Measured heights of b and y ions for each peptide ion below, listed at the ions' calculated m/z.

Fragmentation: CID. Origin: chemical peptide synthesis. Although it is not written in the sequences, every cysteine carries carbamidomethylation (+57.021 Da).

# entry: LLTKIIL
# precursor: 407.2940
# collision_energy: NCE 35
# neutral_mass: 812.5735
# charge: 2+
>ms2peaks
{132.1019, 7} (y1), {227.1754, 38} (b2), {228.6627, 4} (b4(2+)), {245.1860, 2} (y2), {294.2100, 1} (y5(2+))
{328.2231, 8} (b3), {341.7467, 6} (b6(2+)), {350.7520, 2} (y6(2+)), {456.3181, 2} (b4), {486.3650, 3} (y4)
{569.4021, 4} (b5), {587.4127, 100} (y5), {682.4861, 21} (b6), {700.4968, 4} (y6)

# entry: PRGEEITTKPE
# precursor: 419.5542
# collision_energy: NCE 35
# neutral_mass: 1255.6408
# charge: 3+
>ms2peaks
{148.0604, 2} (y1), {187.1077, 1} (y3(2+)), {220.6162, 3} (b4(2+)), {237.6316, 2} (y4(2+)), {245.1132, 6} (y2)
{254.1611, 1} (b2), {285.1375, 19} (b5(2+)), {288.1554, 33} (y5(2+)), {341.6796, 61} (b6(2+)), {344.6974, 11} (y6(2+))
{373.2082, 9} (y3), {392.2034, 24} (b7(2+)), {440.2252, 6} (b4), {442.7273, 2} (b8(2+)), {474.2558, 41} (y4)
{506.7747, 3} (b9(2+)), {555.3011, 5} (b10(2+)), {569.2678, 52} (b5), {575.3035, 100} (y5), {580.3013, 1} (y10(2+))
{682.3519, 27} (b6), {688.3876, 4} (y6)

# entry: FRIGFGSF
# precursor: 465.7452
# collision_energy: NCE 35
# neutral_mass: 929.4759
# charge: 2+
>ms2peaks
{166.0863, 31} (y1), {253.1183, 12} (y2), {304.1768, 25} (b2), {310.1397, 7} (y3), {383.2057, 13} (b7(2+))
{417.2609, 7} (b3), {457.2082, 100} (y4), {474.2823, 6} (b4), {514.2296, 4} (y5), {621.3508, 22} (b5)
{627.3137, 31} (y6), {678.3722, 18} (b6), {765.4042, 60} (b7), {783.4148, 3} (y7)

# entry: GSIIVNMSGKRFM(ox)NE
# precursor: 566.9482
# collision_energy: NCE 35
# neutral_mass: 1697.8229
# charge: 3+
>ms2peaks
{258.1448, 9} (b3), {371.2289, 11} (b4), {449.2160, 3} (y7(2+)), {470.2973, 5} (b5), {492.7320, 2} (y8(2+))
{494.2682, 3} (b10(2+)), {556.2072, 2} (y4), {558.2523, 2} (y9(2+)), {615.2737, 15} (y10(2+)), {664.8079, 71} (y11(2+))
{712.3083, 9} (y5), {719.3707, 5} (b13(2+)), {721.3500, 100} (y12(2+)), {776.3922, 8} (b14(2+)), {777.8920, 39} (y13(2+))

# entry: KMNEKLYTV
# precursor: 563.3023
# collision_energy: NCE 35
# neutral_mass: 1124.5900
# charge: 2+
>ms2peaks
{219.1339, 57} (y2), {260.1427, 10} (b2), {374.1856, 10} (b3), {382.1973, 19} (y3), {454.2390, 43} (b7(2+))
{495.2813, 10} (y4), {499.2548, 10} (y8(2+)), {503.2282, 29} (b4), {504.7628, 100} (b8(2+)), {623.3763, 24} (y5)
{631.3232, 33} (b5), {744.4073, 43} (b6), {752.4189, 14} (y6), {866.4618, 57} (y7), {907.4706, 95} (b7)
{997.5023, 95} (y8), {1008.5182, 14} (b8)

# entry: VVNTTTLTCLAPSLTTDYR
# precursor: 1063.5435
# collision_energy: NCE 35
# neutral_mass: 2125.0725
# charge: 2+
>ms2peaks
{338.1823, 2} (y2), {554.2569, 2} (y4), {655.3046, 6} (y5), {729.4141, 2} (b7), {768.3887, 2} (y6)
{830.4618, 1} (b8), {855.4207, 2} (y7), {952.4734, 100} (y8), {990.4924, 2} (b9), {1014.0093, 1} (y18(2+))
{1023.5106, 26} (y9), {1103.5765, 4} (b10), {1136.5946, 8} (y10), {1174.6136, 27} (b11), {1296.6252, 9} (y11)
{1397.6730, 12} (y12), {1471.7825, 2} (b14), {1510.7570, 2} (y13), {1611.8047, 2} (y14)

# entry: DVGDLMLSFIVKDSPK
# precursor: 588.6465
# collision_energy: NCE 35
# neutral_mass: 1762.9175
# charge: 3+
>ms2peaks
{215.1026, 4} (b2), {500.2351, 1} (b5), {567.3319, 4} (y10(2+)), {632.8521, 7} (y11(2+)), {689.3942, 4} (y12(2+))
{746.9077, 3} (y13(2+)), {775.4183, 100} (y14(2+))

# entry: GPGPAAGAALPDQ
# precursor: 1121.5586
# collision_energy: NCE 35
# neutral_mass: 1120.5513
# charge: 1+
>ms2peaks
{359.1561, 5} (y3), {380.1928, 3} (b5), {451.2299, 5} (b6), {472.2402, 3} (y4), {508.2514, 2} (b7)
{543.2773, 1} (y5), {579.2885, 6} (b8), {614.3144, 2} (y6), {650.3256, 13} (b9), {671.3359, 4} (y7)
{742.3730, 4} (y8), {763.4097, 100} (b10), {860.4625, 2} (b11), {910.4629, 6} (y10), {967.4843, 16} (y11)
{975.4894, 36} (b12)

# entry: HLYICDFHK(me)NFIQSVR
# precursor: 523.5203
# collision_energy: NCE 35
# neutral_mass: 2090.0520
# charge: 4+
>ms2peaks
{175.1190, 4} (y1), {245.1426, 3} (y4(2+)), {251.1503, 22} (b2), {264.1525, 1} (b4(2+)), {274.1874, 4} (y2)
{301.6847, 5} (y5(2+)), {335.8662, 2} (y8(3+)), {344.1678, 4} (b5(2+)), {361.2194, 25} (y3), {362.8324, 7} (b8(3+))
{375.2189, 2} (y6(2+)), {381.5525, 8} (y9(3+)), {401.6812, 9} (b6(2+)), {410.2026, 6} (b9(3+)), {414.2136, 11} (b3)
{430.5753, 100} (y10(3+)), {432.2403, 6} (y7(2+)), {448.2169, 12} (b10(3+)), {468.9176, 6} (y11(3+)), {475.2155, 14} (b7(2+))
{489.2780, 96} (y4), {497.2397, 59} (b11(3+)), {503.2956, 20} (y8(2+)), {527.2977, 3} (b4), {534.9344, 12} (b12(3+))
{543.7449, 7} (b8(2+)), {559.9559, 11} (y13(3+)), {571.8251, 41} (y9(2+)), {577.6205, 27} (b13(3+)), {602.3621, 9} (y5)
{606.6312, 6} (b14(3+)), {614.8002, 64} (b9(2+)), {639.6541, 2} (b15(3+)), {645.3593, 41} (y10(2+)), {652.0049, 33} (y15(3+))
{671.8217, 9} (b10(2+)), {687.3283, 3} (b5), {702.8727, 25} (y11(2+)), {745.3559, 50} (b11(2+)), {749.4304, 3} (y6)
{782.8881, 9} (y12(2+)), {801.8979, 5} (b12(2+)), {802.3552, 47} (b6), {839.4301, 9} (y13(2+)), {865.9272, 2} (b13(2+))
{909.4432, 1} (b14(2+)), {949.4236, 4} (b7)